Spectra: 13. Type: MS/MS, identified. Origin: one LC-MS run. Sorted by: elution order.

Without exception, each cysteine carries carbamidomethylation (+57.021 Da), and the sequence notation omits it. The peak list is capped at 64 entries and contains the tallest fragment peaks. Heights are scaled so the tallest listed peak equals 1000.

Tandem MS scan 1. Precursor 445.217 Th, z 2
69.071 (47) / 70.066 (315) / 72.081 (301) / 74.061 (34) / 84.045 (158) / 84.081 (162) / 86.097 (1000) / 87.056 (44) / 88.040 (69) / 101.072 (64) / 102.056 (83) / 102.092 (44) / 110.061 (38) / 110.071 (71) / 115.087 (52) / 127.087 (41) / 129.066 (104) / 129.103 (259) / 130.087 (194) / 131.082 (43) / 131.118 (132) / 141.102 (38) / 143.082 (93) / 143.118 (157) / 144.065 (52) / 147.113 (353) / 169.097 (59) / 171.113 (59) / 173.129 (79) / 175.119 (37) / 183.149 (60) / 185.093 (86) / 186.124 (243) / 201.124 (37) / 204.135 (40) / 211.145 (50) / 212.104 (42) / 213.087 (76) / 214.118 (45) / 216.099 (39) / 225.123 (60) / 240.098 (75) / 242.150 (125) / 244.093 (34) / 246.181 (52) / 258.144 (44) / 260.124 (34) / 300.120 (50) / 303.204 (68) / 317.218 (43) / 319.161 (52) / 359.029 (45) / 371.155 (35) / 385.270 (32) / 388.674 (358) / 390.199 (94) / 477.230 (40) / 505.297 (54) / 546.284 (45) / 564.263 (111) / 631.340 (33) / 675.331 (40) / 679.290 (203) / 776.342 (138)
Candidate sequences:
  IPDSSAGDK [confident]
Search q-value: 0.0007
Organism: Caenorhabditis elegans
Identified fragments: 70.066 [Imm-P], 84.081 [Imm-K-NH3], 86.097 [Imm-L/I], 88.040 [Imm-D], 101.072 [int. AG-CO], 129.066 [int. AG], 129.103 [y1-H2O], 130.087 [y1-NH3], 147.113 [y1], 183.149 [a2], 185.093 [int. PD-CO], 211.145 [b2], 213.087 [int. PD], 216.099 [int. SAG], 244.093 [int. AGD], 300.120 [int. PDS], 319.161 [y3], 388.674 [y8 2+], 390.199 [y4], 477.230 [y5], 564.263 [y6], 679.290 [y7], 776.342 [y8]

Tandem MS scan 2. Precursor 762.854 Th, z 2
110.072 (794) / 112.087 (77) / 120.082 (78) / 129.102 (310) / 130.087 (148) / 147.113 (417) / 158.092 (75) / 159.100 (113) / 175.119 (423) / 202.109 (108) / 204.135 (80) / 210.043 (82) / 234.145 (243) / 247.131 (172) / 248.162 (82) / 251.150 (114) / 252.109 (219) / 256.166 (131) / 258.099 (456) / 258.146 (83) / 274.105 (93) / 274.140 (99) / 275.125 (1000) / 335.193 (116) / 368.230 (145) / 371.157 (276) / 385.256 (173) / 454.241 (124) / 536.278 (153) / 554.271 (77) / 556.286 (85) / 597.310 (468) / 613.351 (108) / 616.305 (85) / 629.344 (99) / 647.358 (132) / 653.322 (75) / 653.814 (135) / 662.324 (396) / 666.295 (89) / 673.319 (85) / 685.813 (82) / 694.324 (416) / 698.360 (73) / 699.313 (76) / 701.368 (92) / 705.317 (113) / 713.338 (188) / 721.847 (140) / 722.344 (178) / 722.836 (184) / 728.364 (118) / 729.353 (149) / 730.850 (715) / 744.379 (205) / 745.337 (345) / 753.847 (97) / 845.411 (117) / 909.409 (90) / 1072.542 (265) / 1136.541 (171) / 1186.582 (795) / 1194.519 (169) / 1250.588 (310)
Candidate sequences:
  HHNGGIGSGISM(+15.99)GER [probable]
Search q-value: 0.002
Organism: Caenorhabditis elegans
Identified fragments: 110.072 [Imm-H], 112.087 [Imm-R-NH3], 158.092 [y1-NH3], 175.119 [y1], 247.131 [a2], 258.146 [int. IGS], 275.125 [b2], 371.157 [b3-H2O], 616.305 [b6], 662.324 [y14-CH4SO 2+], 673.319 [b7], 685.813 [y14-NH3 2+], 694.324 [y14 2+], 753.847 [parent-H2O 2+], 845.411 [y9-CH4SO], 909.409 [y9], 1072.542 [y12-CH4SO], 1136.541 [y12], 1186.582 [y13-CH4SO], 1250.588 [y13]

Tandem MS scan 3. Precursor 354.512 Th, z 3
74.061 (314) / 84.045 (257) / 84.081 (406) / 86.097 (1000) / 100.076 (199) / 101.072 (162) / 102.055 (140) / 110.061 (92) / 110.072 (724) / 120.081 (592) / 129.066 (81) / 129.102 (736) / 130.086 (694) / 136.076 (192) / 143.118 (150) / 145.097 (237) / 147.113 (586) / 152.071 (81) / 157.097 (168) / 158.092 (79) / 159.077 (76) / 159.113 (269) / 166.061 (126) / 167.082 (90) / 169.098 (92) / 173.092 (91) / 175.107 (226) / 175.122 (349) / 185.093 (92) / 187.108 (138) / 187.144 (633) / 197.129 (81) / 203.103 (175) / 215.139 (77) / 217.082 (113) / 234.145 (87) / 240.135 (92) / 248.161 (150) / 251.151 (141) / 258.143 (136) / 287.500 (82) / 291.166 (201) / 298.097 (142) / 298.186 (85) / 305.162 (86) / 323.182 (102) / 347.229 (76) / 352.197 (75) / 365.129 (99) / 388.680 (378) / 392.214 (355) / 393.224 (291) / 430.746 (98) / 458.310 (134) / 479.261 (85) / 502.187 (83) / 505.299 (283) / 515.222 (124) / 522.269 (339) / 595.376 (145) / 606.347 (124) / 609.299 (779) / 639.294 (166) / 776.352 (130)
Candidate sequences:
  ATIHCGFQK [confident]
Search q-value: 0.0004
Organism: Caenorhabditis elegans
Identified fragments: 74.061 [y1 2+], 84.045 [Imm-Q-NH3], 84.081 [Imm-K-NH3], 86.097 [Imm-L/I], 101.072 [Imm-Q], 110.072 [Imm-H], 120.081 [Imm-F], 129.102 [y1-H2O], 130.086 [y1-NH3], 145.097 [a2], 147.113 [y1], 173.092 [b2], 240.135 [y4 2+], 258.143 [y2-NH3], 352.197 [int. TIH], 365.129 [int. CGF], 388.680 [y6 2+], 479.261 [y4], 502.187 [int. HCGF], 639.294 [y5], 776.352 [y6]

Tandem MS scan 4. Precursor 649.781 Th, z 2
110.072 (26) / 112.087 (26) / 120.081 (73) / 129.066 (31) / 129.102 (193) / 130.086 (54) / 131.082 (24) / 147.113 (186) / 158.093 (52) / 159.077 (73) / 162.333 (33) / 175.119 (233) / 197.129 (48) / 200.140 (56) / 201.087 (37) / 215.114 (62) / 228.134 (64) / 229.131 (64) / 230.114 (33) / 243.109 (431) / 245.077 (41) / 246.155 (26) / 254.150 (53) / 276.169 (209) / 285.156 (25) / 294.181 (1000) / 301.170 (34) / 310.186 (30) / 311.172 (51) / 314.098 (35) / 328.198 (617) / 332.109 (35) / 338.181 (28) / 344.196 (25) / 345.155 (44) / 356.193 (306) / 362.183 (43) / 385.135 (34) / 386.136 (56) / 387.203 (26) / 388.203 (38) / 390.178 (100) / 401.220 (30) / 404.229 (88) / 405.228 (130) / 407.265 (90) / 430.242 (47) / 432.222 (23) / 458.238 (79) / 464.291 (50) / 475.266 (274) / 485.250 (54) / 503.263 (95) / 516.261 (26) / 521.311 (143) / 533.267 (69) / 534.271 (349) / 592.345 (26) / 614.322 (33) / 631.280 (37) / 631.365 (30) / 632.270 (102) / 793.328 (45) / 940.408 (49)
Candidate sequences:
  SAAEFSSDEEAR [probable]
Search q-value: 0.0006
Organism: Caenorhabditis elegans
Identified fragments: 112.087 [Imm-R-NH3], 120.081 [Imm-F], 131.082 [a2], 158.093 [y1-NH3], 159.077 [b2], 175.119 [y1], 229.131 [y2-NH3], 230.114 [b3], 246.155 [y2], 793.328 [y7], 940.408 [y8]

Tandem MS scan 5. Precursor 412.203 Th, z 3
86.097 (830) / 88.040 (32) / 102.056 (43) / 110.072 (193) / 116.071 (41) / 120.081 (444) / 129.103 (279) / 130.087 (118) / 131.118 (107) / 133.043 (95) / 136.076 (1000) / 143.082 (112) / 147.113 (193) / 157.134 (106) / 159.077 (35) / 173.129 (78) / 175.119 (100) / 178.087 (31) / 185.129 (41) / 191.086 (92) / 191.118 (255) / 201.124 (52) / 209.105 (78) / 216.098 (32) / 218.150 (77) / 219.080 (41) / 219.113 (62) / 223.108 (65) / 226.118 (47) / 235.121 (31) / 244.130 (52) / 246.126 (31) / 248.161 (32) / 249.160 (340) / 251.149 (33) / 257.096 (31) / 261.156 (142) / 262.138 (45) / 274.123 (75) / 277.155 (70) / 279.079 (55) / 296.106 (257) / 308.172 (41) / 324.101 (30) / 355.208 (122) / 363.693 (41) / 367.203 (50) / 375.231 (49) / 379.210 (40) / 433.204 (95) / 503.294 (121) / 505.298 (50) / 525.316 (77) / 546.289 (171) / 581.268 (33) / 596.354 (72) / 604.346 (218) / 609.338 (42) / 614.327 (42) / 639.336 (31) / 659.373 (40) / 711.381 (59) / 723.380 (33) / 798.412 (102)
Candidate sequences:
  ICYSDAGLHAK [confident]
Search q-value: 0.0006
Organism: Caenorhabditis elegans
Identified fragments: 86.097 [Imm-L/I], 88.040 [Imm-D], 110.072 [Imm-H], 129.103 [y1-H2O], 130.087 [y1-NH3], 133.043 [Imm-C(cam)], 136.076 [Imm-Y], 147.113 [y1], 201.124 [y2-NH3], 209.105 [int. HA], 218.150 [y2], 246.126 [a2], 251.149 [int. LH], 274.123 [b2], 296.106 [int. CY-CO], 308.172 [int. GLH], 324.101 [int. CY], 355.208 [y3], 379.210 [int. AGLH], 525.316 [y5], 596.354 [y6], 711.381 [y7], 798.412 [y8]

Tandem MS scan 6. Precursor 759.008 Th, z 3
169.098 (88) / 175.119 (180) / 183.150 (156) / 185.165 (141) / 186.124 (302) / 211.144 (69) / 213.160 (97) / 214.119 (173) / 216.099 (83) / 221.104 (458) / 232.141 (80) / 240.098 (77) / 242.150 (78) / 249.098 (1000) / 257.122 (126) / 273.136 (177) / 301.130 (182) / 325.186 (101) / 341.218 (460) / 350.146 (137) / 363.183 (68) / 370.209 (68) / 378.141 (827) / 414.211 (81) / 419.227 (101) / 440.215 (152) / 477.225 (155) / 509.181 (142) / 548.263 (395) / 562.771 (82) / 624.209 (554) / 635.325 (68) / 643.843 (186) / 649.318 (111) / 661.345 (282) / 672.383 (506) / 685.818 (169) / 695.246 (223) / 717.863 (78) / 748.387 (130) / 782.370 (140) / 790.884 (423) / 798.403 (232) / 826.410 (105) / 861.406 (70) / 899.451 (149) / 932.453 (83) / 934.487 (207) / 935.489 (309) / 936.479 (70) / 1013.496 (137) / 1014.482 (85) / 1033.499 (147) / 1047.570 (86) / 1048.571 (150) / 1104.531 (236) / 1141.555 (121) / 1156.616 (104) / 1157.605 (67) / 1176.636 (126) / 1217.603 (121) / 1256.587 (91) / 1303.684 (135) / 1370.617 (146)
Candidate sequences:
  (-17.03)-QHEMDAPINDQNTHLANMGR [confident]
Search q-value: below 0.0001
Organism: Caenorhabditis elegans
Identified fragments: 169.098 [int. AP], 175.119 [y1], 183.150 [int. PI-CO], 211.144 [int. PI], 216.099 [int. NT], 221.104 [a2], 232.141 [y2], 249.098 [b2], 325.186 [int. PIN], 350.146 [a3], 363.183 [y3], 378.141 [b3], 440.215 [int. PIND], 477.225 [y4], 509.181 [b4], 548.263 [y5], 562.771 [y10-NH3 2+], 624.209 [b5], 661.345 [y6], 685.818 [y12 2+], 695.246 [b6], 782.370 [y14-NH3 2+], 790.884 [y14 2+], 798.403 [y7], 826.410 [y15 2+], 899.451 [y8], 1013.496 [y9], 1141.555 [y10], 1256.587 [y11], 1370.617 [y12]
Further peaks fit a co-eluting peptide: NVFGANEIPPHPPK (2+), giving 214.119 [b2], 341.218 [y3], 672.383 [y6], 1156.616 [y11], 1303.684 [y12]

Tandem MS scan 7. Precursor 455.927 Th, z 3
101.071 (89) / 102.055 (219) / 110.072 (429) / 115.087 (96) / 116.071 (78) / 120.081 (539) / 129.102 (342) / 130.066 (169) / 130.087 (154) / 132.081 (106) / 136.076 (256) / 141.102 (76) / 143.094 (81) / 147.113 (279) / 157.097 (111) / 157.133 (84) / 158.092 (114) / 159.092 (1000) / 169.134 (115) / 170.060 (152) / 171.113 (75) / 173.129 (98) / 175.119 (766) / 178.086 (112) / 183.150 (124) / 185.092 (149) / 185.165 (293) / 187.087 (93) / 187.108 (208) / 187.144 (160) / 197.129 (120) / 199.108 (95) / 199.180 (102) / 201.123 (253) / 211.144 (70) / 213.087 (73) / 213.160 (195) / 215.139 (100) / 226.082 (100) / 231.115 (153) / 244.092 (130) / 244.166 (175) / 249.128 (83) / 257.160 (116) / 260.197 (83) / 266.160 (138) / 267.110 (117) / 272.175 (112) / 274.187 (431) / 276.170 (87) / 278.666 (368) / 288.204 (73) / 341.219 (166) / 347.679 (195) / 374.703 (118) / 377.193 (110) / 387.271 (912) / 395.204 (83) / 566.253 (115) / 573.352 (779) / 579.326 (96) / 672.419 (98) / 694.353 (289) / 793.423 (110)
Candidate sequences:
  KHELADVWLVR [confident]
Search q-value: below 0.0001
Organism: Caenorhabditis elegans
Identified fragments: 102.055 [Imm-E], 110.072 [Imm-H], 158.092 [y1-NH3], 159.092 [Imm-W], 175.119 [y1], 185.165 [int. LV-CO], 213.160 [int. LV], 257.160 [y2-NH3], 266.160 [b2], 267.110 [int. HE], 274.187 [y2], 278.666 [y4-NH3 2+], 347.679 [b6 2+], 377.193 [b3-H2O], 387.271 [y3], 395.204 [b3], 573.352 [y4], 579.326 [b5], 672.419 [y5], 694.353 [b6], 793.423 [b7]

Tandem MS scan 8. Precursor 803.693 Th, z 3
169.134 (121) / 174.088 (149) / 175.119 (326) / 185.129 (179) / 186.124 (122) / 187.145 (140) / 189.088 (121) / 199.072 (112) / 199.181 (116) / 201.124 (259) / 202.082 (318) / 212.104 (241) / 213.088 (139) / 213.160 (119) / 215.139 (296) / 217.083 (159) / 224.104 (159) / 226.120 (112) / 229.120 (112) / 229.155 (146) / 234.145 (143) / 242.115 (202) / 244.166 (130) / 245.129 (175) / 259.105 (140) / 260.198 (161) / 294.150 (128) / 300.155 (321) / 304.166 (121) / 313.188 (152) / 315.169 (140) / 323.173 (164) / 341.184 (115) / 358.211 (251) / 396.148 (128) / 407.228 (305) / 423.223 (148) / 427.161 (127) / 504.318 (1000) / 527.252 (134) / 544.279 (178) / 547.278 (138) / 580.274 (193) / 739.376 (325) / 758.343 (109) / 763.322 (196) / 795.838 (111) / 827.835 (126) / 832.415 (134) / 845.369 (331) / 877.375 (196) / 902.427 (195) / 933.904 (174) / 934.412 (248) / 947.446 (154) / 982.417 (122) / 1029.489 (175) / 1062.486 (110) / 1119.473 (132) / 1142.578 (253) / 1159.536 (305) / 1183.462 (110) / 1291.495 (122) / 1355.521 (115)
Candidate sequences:
  NSGANVIVEAVGDHGCEYM(+15.99)TGGR [probable]
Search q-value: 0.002
Organism: Caenorhabditis elegans
Identified fragments: 174.088 [a2], 175.119 [y1], 202.082 [b2], 259.105 [b3], 427.161 [b5-NH3], 763.322 [y14 2+], 795.838 [y15-CH4SO 2+], 827.835 [y15 2+], 845.369 [y16-CH4SO 2+], 877.375 [y16 2+], 933.904 [y17 2+], 934.412 [y17 2+ 13C], 1119.473 [y10-CH4SO], 1183.462 [y10], 1355.521 [y12]

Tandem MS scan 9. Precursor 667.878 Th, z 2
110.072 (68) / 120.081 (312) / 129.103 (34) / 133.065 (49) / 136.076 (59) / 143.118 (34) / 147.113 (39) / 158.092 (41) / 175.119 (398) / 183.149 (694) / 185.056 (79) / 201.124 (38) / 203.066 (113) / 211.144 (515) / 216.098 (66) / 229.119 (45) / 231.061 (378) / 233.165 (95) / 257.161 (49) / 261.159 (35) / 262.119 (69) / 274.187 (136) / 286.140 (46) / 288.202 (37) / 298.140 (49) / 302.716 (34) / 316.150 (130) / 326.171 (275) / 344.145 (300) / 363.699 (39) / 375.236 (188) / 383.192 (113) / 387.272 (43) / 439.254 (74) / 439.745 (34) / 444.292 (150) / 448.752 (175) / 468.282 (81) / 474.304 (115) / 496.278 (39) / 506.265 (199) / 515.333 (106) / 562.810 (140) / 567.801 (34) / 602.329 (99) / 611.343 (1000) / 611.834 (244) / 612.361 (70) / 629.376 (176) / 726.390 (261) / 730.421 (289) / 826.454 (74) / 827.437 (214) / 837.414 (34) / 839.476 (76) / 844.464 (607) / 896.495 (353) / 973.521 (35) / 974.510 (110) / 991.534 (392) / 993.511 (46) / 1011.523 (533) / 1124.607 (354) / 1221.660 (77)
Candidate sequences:
  LPLDGIDHVSIR [confident]
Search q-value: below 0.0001
Organism: Caenorhabditis elegans
Identified fragments: 110.072 [Imm-H], 158.092 [y1-NH3], 175.119 [y1], 183.149 [a2], 201.124 [int. SI], 211.144 [b2], 229.119 [int. LD], 286.140 [int. LDG], 288.202 [y2], 326.171 [int. PLD], 363.699 [y6 2+], 375.236 [y3], 383.192 [int. PLDG], 439.254 [b4], 439.745 [y8-H2O 2+], 448.752 [y8 2+], 468.282 [a5], 474.304 [y4], 496.278 [b5], 506.265 [y9 2+], 562.810 [y10 2+], 602.329 [y11-H2O 2+], 726.390 [y6], 839.476 [y7], 896.495 [y8], 993.511 [y9-H2O], 1011.523 [y9], 1124.607 [y10], 1221.660 [y11]
Further peaks fit a co-eluting peptide: DDLFNTNAGIVR (2+), giving 231.061 [b2], 274.187 [y2], 344.145 [b3], 387.272 [y3], 444.292 [y4], 515.333 [y5], 629.376 [y6], 730.421 [y7], 844.464 [y8], 991.534 [y9]

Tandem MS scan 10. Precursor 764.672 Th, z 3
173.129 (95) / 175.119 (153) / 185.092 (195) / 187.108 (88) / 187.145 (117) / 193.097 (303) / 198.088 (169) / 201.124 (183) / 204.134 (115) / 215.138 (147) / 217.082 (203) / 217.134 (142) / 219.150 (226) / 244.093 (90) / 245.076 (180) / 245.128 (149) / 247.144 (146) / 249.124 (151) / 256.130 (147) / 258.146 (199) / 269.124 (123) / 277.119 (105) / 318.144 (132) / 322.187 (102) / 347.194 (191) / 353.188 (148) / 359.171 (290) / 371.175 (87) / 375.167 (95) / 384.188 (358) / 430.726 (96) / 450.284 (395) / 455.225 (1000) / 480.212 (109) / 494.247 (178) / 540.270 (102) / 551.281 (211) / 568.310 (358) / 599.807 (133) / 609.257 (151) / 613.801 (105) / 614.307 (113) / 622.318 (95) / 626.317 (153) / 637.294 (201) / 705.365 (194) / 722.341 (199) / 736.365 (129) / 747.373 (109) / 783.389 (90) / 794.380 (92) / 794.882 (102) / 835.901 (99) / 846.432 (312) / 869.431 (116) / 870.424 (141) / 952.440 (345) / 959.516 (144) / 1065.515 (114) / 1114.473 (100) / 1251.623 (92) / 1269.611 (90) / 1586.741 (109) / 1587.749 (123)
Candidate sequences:
  GYPFNPCLTQDNYLEM(+15.99)EGK [probable]
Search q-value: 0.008
Identified fragments: 187.108 [y2-NH3], 193.097 [a2], 204.134 [y2], 318.144 [b3], 480.212 [y4], 609.257 [y5], 722.341 [y6], 1114.473 [y9]

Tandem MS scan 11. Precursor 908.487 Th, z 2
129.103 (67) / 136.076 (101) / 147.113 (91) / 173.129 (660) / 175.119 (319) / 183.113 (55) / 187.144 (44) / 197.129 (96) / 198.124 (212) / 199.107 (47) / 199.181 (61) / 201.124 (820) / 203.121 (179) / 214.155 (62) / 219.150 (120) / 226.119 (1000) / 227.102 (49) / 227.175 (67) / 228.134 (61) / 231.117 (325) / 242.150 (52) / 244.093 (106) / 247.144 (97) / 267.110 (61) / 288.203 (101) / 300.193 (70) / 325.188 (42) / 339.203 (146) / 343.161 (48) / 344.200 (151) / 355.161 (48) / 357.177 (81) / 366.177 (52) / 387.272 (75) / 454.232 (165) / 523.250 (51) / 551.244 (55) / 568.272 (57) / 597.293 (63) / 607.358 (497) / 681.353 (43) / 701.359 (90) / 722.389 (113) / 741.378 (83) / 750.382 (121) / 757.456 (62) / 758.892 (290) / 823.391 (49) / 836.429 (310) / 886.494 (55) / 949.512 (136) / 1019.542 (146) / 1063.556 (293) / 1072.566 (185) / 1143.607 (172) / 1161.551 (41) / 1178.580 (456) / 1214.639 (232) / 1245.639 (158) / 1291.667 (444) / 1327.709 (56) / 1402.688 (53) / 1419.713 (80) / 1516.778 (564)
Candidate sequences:
  SIVPQIDNLNDGYVLR [confident]
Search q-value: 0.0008
Organism: Caenorhabditis elegans
Identified fragments: 136.076 [Imm-Y], 173.129 [a2], 175.119 [y1], 183.113 [b2-H2O], 197.129 [int. VP], 198.124 [int. PQ-CO], 201.124 [b2], 214.155 [int. QI-CO], 226.119 [int. PQ], 228.134 [int. NL], 242.150 [int. QI], 288.203 [y2], 300.193 [b3], 325.188 [int. VPQ], 339.203 [int. PQI], 343.161 [int. IDN], 357.177 [int. QID], 387.272 [y3], 454.232 [int. PQID], 568.272 [int. PQIDN], 607.358 [y5], 681.353 [int. PQIDNL], 701.359 [y12-H2O 2+], 722.389 [y6], 750.382 [y13-NH3 2+], 758.892 [y13 2+], 836.429 [y7], 949.512 [y8], 1063.556 [y9], 1161.551 [y10-NH3], 1178.580 [y10], 1291.667 [y11], 1402.688 [y12-NH3], 1419.713 [y12], 1516.778 [y13]

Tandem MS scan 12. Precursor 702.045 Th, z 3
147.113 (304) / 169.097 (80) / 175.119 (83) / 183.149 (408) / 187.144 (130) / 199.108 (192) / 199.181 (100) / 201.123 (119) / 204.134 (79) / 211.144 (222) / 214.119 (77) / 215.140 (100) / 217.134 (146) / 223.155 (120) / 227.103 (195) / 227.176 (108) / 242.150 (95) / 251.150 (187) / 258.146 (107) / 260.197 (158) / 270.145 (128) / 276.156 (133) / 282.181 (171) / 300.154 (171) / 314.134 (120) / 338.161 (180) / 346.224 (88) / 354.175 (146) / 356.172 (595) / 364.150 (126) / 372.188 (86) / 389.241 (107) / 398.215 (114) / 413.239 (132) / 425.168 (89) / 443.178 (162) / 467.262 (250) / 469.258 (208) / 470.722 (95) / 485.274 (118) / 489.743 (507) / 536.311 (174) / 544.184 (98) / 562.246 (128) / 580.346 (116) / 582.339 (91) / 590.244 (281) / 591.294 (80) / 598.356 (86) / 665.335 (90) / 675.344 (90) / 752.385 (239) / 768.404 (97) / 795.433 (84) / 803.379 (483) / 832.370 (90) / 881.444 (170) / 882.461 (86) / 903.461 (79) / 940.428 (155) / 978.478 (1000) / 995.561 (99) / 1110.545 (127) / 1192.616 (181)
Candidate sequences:
  AFHLLADLLAVHPDSDELK [confident]
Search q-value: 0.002
Organism: Caenorhabditis elegans
Identified fragments: 147.113 [y1], 260.197 [y2], 300.154 [int. LAD], 338.161 [b3-H2O], 356.172 [b3], 389.241 [y3], 413.239 [int. LLAD], 469.258 [b4], 470.722 [y8 2+], 582.339 [b5], 591.294 [y5], 768.404 [b7], 803.379 [y7], 1110.545 [y10]
Further peaks fit a co-eluting peptide: AAAGTILQSVTIPESEFIEK (3+), giving 214.119 [b3], 276.156 [y2], 372.188 [b5], 485.274 [b6], 536.311 [y4], 598.356 [b7], 752.385 [y6], 978.478 [y8], 1192.616 [y10]

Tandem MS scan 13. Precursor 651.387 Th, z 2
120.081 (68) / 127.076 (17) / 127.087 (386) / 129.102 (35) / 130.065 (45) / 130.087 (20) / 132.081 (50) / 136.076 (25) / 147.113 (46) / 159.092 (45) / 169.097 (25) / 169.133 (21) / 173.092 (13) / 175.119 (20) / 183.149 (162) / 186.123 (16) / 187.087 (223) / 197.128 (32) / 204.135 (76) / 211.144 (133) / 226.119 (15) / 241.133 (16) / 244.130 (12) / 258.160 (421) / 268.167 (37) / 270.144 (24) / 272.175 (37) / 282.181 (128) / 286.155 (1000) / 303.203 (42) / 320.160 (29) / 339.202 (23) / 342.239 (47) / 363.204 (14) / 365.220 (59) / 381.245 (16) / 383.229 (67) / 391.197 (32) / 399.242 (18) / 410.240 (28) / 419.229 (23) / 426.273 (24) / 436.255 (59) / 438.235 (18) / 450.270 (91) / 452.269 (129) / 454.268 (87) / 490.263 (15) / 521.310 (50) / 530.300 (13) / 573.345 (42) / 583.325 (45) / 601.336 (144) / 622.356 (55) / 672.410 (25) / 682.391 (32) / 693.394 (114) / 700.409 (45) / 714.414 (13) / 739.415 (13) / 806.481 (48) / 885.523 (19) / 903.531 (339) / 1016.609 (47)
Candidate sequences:
  VWIPLATAFVGK [confident]
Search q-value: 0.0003
Organism: Caenorhabditis elegans
Identified fragments: 120.081 [Imm-F], 129.102 [y1-H2O], 130.087 [y1-NH3], 147.113 [y1], 159.092 [Imm-W], 173.092 [int. AT], 183.149 [int. IP-CO], 186.123 [y2-H2O], 204.135 [y2], 211.144 [int. IP], 226.119 [int. ATA-H2O], 244.130 [int. ATA], 258.160 [a2], 282.181 [int. PLA], 286.155 [b2], 303.203 [y3], 320.160 [int. TAF], 383.229 [int. PLAT], 391.197 [int. ATAF], 399.242 [b3], 419.229 [int. TAFV], 450.270 [y4], 452.269 [y9 2+], 454.268 [int. PLATA], 521.310 [y5], 601.336 [int. PLATAF], 622.356 [y6], 693.394 [y7], 806.481 [y8], 885.523 [y9-H2O], 903.531 [y9], 1016.609 [y10]

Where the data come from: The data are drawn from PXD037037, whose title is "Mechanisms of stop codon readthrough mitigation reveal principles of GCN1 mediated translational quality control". The study's record names Caenorhabditis elegans and Homo sapiens. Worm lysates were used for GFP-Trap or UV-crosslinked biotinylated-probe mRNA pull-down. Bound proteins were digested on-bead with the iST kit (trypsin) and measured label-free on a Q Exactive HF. Enzymatic digestion was performed using trypsin. Mass spectrometer Q Exactive HF, fragmentation HCD.